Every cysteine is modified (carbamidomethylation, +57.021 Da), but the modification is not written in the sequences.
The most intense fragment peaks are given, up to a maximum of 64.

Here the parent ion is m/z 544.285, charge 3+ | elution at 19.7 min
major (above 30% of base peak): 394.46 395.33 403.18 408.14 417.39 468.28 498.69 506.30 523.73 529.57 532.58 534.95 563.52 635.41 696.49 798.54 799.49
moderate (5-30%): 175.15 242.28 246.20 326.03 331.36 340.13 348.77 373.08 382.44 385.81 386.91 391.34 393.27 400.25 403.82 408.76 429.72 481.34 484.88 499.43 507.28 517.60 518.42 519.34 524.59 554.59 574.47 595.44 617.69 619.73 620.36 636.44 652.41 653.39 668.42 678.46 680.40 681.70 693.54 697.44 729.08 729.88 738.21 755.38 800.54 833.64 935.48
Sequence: RLPNNTHYELFAR (0.99)
PTMs: none; Molecular formula: C73H111N23O20; Theoretical neutral mass: 1629.8376 Da; Matched intensity: 54%; Cleavages seen: 11 of 12; From protein: Uncharacterized protein (Tb03.27F10.720, Q57WW0); Protein positions: 92-104; Measured neutral mass: 1629.833 Da
Interpreted peaks:
m/z 175.15: y1
m/z 242.28: a2
m/z 246.20: y2
m/z 348.77: b6^2
m/z 393.27: y3
m/z 417.39: b7^2
m/z 468.28: y7^2
m/z 481.34: b4
m/z 498.69: b8^2
m/z 506.30: y4
m/z 507.28: y4 M+1
m/z 563.52: b9^2
m/z 595.44: b5
m/z 635.41: y5
m/z 636.44: y5 M+1
m/z 678.46: b6-H2O
m/z 681.70: y11^2
m/z 693.54: b11^2
m/z 696.49: b6
m/z 697.44: b6 M+1
m/z 729.08: b12^2 or y12-H2O^2
m/z 738.21: y12^2
m/z 798.54: y6
m/z 799.49: y6 M+1
m/z 833.64: b7
m/z 935.48: y7

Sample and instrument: Taxon: Trypanosoma brucei brucei TREU927. Recorded for this sample: strain: TREU927; material: affinity-purified mitoribosomal small subunit assembly intermediate. Peptides were produced with trypsin as the protease. Data were collected on LTQ Orbitrap Elite. Low-resolution MS/MS; allow 0.5 m/z on fragment masses.